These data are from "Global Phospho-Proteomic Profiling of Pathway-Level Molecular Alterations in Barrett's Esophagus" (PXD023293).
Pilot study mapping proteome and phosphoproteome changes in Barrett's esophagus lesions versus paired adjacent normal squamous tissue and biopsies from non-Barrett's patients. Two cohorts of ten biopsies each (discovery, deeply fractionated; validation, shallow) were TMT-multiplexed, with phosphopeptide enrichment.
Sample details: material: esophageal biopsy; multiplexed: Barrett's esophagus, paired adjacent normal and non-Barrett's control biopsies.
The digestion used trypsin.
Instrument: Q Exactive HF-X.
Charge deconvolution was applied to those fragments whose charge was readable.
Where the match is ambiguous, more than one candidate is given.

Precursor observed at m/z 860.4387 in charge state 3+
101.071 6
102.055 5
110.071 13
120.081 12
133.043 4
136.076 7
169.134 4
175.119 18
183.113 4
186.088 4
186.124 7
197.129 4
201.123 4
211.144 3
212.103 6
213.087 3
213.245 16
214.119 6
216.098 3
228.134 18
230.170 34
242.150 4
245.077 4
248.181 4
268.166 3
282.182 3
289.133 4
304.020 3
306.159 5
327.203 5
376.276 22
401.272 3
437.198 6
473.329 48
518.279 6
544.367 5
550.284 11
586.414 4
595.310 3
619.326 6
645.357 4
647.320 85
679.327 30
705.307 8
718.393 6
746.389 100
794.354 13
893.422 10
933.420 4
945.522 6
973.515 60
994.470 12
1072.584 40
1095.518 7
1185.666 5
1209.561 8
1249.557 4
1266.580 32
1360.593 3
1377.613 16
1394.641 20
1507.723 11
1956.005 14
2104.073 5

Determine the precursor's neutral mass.
By the relation M = (m/z − 1.00728) × 3, M is 2578.294 Da.

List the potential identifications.
(tmt)-SSNEVLNVIQGNTTVDELMMR (confidence 99%)

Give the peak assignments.
101.071: immonium Q | 102.055: immonium E | 175.119: y1 | 183.113: TV-H2O internal | 186.088: QG internal | 186.124: NV-CO internal | 201.123: TV internal | 214.119: NV internal | 216.098: NT internal | 228.134: LN internal | 230.170: whole tag | 242.150: IQ internal | 245.077: DE internal | 289.133: y2-NH3 | 306.159: y2 | 327.203: VLN internal | 437.198: y3 | 518.279: b3 | 550.284: y4 | 619.326: a4 | 647.320: b4 | 679.327: y5 | 718.393: a5 | 746.389: b5 | 794.354: y6 | 893.422: y7 | 945.522: a7 | 973.515: b7 | 994.470: y8 | 1072.584: b8 | 1095.518: y9 | 1185.666: b9 | 1209.561: y10 | 1249.557: y11-NH3 | 1266.580: y11 | 1377.613: y12-NH3 | 1394.641: y12 | 1507.723: y13

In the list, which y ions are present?
y1, y2, y3, y4, y5, y6, y7, y8, y9, y10, y11, y12 and y13.

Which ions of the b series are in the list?
b3, b4, b5, b7, b8 and b9.

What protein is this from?
FAS-associated factor 1 (FAF1, Q9UNN5), residues 459 to 479.

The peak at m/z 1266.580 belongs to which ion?
The signal at m/z 1266.580 is annotated y11: the last 11 residues (GNTTVDELMMR), charge 1+.